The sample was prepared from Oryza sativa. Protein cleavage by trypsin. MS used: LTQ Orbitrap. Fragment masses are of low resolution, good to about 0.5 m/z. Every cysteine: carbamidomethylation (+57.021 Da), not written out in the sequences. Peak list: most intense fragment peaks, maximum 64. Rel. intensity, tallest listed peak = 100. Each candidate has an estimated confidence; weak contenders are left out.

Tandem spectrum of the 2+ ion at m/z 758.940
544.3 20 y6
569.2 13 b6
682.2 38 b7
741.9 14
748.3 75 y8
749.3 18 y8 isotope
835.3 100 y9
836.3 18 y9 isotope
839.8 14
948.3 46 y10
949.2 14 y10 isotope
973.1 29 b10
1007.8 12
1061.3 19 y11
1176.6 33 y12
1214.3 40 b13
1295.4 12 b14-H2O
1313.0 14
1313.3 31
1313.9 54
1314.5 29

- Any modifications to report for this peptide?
  Negative.

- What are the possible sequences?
  1) ALGVDILSGFGAIVGK - near certain, 99%